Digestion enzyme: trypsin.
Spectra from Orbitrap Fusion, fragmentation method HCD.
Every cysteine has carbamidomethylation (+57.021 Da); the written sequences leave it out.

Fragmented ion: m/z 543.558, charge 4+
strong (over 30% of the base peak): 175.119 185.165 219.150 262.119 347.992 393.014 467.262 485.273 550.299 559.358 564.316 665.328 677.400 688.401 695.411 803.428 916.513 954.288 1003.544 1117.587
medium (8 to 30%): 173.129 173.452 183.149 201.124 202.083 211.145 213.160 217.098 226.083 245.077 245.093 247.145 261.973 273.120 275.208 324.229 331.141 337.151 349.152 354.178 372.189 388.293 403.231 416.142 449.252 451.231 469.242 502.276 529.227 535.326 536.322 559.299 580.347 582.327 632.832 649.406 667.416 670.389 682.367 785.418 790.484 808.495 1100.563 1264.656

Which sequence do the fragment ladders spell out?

Given a precursor m/z of 543.558 and a charge of 4+, the neutral mass equals 2170.203 Da.

y series from the C-terminal end, starting value H2O + H+ (19.018):
y2 275.208: +256.190 = tentatively K + K
y3 388.293: +113.085 = L/I
y5 559.358: +171.065 = a gap consistent with G + N
y6 688.401: +129.043 = E
y7 803.428: +115.027 = D
y8 916.513: +113.085 = L/I
y9 1003.544: +87.031 = S
y10 1117.587: +114.043 = N
y11 1264.656: +147.069 = F
Going from the last y ion to the whole peptide (MH+): 906.55 = a gap (residues unknown)

b-ion ladder, read starting at the N-terminus, from a single proton (1.007):
b 372.189: +371.182 = a gap (residues unknown)
b 485.273: +113.084 = L/I
b 582.327: +97.054 = P
b 695.411: +113.084 = L/I
b 808.495: +113.084 = L/I

b 808.495 plus y 1264.656 differs from the neutral mass plus two protons by 99.07 = V

From these steps alone: <371.182>LPLLVFNSLDE<171.065>L<256.190>. Mass does not tell L from I, so L stands for either.

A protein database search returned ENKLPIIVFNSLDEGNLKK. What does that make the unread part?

ENK accounts for the 371.182 gap (calc. 371.180).
GN accounts for the 171.065 gap (calc. 171.064).
KK accounts for the 256.190 gap (calc. 256.190).
Calculated mass 2170.200 Da; observed 2170.203 Da.

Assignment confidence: 0.99
Annotation: y2 at 275.208, y3 at 388.293, y5 at 559.358, y6 at 688.401, y7 at 803.428, y8 at 916.513, y9 at 1003.544, y9^2 at 502.276, y10 at 1117.587, y10^2 at 559.299, y11 at 1264.656, y11^2 at 632.832, y12^2 at 682.367, b3 at 372.189, b4 at 485.273, b5 at 582.327, b6 at 695.411, b7 at 808.495, y6-18 at 670.389, y7-18 at 785.418, y10-17 at 1100.563, b2-18 at 226.083, b3-18 at 354.178, b4-18 at 467.262, b5-18 at 564.316, b6-18 at 677.400, b7-18 at 790.484, a6 at 667.416, int. SL-28 at 173.129, int. LP-28 at 183.149, int. IV-28 at 185.165, int. SL at 201.124, int. NS at 202.083, int. LP at 211.145, int. IV at 213.160, int. VF-28 at 219.150, int. DE at 245.077, int. VF at 247.145, int. FN at 262.119, int. LPI at 324.229, int. FNS-18 at 331.141, int. FNS at 349.152, int. DEGN at 416.142